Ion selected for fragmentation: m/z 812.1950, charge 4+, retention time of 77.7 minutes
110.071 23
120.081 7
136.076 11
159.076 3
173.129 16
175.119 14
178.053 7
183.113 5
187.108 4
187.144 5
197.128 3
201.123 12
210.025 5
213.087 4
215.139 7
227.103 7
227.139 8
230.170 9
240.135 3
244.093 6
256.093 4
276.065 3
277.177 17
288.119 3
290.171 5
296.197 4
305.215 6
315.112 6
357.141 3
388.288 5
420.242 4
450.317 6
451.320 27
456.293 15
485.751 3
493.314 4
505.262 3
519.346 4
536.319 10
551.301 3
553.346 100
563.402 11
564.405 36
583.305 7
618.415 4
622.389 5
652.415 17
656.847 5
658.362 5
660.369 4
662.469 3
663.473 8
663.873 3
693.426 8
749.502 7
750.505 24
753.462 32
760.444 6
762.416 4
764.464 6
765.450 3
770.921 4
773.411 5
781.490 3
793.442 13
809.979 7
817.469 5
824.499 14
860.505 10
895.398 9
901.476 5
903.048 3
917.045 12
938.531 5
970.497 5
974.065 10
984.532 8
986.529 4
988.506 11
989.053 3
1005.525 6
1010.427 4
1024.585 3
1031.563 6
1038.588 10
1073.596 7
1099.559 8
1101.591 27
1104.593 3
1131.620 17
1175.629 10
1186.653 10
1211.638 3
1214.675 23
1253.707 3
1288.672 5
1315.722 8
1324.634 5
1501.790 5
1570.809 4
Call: VTLEYRPVIDK(tmtpro)TLNEADC(cam)ATVPPAIR
Match confidence: very strong
PTMs: a TMTpro tag on K11 and carbamidomethylation on C18
Calculated monoisotopic mass: 3244.7450 Da
Precursor error: +1.8 ppm
Explained intensity: 45%
Precursor neutral mass: 3244.751 Da
Ion assignments:
- 175.119: y1
- 456.293: y4
- 553.346: y5
- 277.177: y5^2+
- 652.415: y6
- 753.462: y7
- 824.499: y8
- 984.532: y9
- 1099.559: y10
- 201.123: b2
- 762.416: b6
- 536.319: b9^2+
- 1186.653: b10
- 809.979: b11^2+
- 860.505: b12^2+
- 917.045: b13^2+
- 974.065: b14^2+
- 1038.588: b15^2+
- 1131.620: b17^2+
- 1211.638: b18^2+
- 183.113: b2-H2O
- 296.197: b3-H2O
- 1288.672: b20-H2O^2+
- 173.129: a2
- 187.144: internal TL-CO
- 197.128: internal PV
- 215.139: internal TL
- 244.093: internal NE
- 276.065: internal DC(cam)
- 136.076: imm. Y
- 305.215: intact tag

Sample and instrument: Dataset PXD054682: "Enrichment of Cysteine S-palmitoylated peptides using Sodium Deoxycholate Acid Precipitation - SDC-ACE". Organisms in this study: Acyrthosiphon pisum and Mus musculus. Sample details: material: tissue membrane protein fraction (pooled TMT mix of six tissues); tmt channels: kidney, heart, brain, liver, brown adipose tissue, white adipose tissue (2 replicates each), tissue mixture; extract: SDC-ACE enriched de-palmitoylated peptides; method: TMTpro labelling, high pH RP fractionation, Orbitrap Exploris 480, HCD; fraction: high pH fraction 04. Proteins were proteolysed with trypsin. Fragmentation technique: HCD.